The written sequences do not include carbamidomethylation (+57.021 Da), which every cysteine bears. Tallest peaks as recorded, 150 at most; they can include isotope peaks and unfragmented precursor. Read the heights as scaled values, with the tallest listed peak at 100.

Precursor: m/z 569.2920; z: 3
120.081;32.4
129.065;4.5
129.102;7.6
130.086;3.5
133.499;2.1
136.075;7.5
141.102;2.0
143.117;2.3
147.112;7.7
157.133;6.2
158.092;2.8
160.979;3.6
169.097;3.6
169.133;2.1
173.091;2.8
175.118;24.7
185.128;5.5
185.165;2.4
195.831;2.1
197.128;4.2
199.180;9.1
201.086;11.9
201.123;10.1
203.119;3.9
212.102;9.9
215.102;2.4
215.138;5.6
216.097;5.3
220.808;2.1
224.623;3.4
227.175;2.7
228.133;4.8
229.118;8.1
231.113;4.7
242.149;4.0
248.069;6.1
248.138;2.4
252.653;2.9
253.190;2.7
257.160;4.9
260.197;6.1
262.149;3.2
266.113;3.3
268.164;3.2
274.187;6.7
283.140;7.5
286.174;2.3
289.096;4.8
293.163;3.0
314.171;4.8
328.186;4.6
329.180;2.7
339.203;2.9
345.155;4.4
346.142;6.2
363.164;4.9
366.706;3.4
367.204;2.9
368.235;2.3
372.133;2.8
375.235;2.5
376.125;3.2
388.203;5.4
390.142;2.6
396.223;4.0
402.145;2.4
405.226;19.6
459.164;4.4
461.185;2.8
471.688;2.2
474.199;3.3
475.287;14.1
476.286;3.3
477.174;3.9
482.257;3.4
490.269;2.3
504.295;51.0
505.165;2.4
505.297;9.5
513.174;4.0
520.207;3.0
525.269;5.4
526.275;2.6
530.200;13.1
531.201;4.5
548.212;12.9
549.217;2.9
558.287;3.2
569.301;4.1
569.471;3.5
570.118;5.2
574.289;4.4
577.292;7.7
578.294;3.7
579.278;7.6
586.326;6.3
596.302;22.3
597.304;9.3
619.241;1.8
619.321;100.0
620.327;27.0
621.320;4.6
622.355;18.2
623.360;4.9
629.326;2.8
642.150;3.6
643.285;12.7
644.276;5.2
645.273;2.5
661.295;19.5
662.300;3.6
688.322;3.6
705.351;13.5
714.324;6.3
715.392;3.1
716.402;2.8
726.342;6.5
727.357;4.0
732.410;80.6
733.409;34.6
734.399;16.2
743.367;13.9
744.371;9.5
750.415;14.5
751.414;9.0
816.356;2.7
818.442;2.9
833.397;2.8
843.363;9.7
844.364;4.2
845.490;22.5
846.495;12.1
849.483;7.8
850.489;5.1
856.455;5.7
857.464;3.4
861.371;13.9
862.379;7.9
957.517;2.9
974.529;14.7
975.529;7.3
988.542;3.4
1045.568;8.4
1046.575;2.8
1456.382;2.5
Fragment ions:
m/z 175.118: y1
m/z 274.187: y2
m/z 405.226: y3
m/z 203.119: y3^2+
m/z 504.295: y4
m/z 252.653: y4^2+
m/z 619.321: y5
m/z 732.410: y6
m/z 366.706: y6^2+
m/z 845.490: y7
m/z 974.529: y8
m/z 1045.568: y9
m/z 248.069: b2
m/z 376.125: b3
m/z 477.174: b4
m/z 548.212: b5
m/z 661.295: b6
m/z 861.371: b8
m/z 158.092: y1-17
m/z 257.160: y2-17
m/z 388.203: y3-17
m/z 459.164: b4-18
m/z 530.200: b5-18
m/z 643.285: b6-18
m/z 714.324: b7-18
m/z 843.363: b8-18
m/z 157.133: internal-AL-28
m/z 173.091: internal-TA
m/z 185.128: internal-AL
m/z 199.180: internal-IL-28
m/z 201.086: internal-AE
m/z 201.123: internal-LD-28
m/z 215.102: internal-DV
m/z 227.175: internal-IL
m/z 229.118: internal-LD
m/z 231.113: internal-VM
m/z 268.164: internal-TAL-18
m/z 286.174: internal-TAL
m/z 289.096: internal-CQ
m/z 314.171: internal-LAE
m/z 328.186: internal-LDV
m/z 346.142: internal-DVM
m/z 372.133: internal-CQT-18
m/z 390.142: internal-CQT
m/z 367.204: y6^2+ 13C
m/z 505.297: y4 13C
m/z 531.201: b5-18 13C
m/z 549.217: b5 13C
m/z 620.327: y5 13C
m/z 662.300: b6 13C
m/z 733.409: y6 13C
m/z 844.364: b8-18 13C
m/z 846.495: y7 13C
m/z 862.379: b8 13C
m/z 975.529: y8 13C
m/z 1046.575: y9 13C
Potential peptides:
1) SCQTALAEILDVMVR: 99%
Theoretical neutral mass: 1704.8539 Da
Bonds covered: 13 of 14
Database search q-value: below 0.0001
Neutral mass: 1704.854 Da
Order not shown by the fragments: S1-C2

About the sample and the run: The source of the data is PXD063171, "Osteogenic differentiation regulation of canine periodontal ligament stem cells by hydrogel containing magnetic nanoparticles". Sampled organism(s): Canis lupus lupus. Sample conditions: material: periodontal ligament stem cells. The digest was prepared with trypsin. Mass spectrometer: Q Exactive.